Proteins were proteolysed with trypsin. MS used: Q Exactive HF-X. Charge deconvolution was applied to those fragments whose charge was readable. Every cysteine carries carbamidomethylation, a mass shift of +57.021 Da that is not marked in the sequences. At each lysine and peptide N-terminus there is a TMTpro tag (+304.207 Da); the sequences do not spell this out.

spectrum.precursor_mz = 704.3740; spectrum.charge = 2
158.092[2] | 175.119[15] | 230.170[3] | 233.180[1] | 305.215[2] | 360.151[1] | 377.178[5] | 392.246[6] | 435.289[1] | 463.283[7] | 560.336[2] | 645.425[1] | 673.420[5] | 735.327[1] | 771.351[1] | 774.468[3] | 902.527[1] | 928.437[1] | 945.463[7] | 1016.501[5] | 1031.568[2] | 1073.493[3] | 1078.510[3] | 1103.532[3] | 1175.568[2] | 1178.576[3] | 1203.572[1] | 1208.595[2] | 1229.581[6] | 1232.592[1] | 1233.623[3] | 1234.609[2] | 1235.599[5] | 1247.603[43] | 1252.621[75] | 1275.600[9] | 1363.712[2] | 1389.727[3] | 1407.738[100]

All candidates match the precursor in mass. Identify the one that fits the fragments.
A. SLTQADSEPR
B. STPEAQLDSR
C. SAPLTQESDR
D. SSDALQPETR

Candidate C. Matched fragment ions of the b and y series: 4 for A, 6 for B, 13 for C and 4 for D.

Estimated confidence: near certain
Annotation:
- y1-NH3, 158.092
- y1, 175.119
- cleaved tag, 305.215
- y3-NH3, 360.151
- y3, 377.178
- b1, 392.246
- a2, 435.289
- b2, 463.283
- b3, 560.336
- a4, 645.425
- b4, 673.420
- y6, 735.327
- b5, 774.468
- b6, 902.527
- y8-NH3, 928.437
- y8, 945.463
- y9, 1016.501
- b7, 1031.568
- b9, 1233.623
- b9 iso1, 1234.609
- p, 1407.738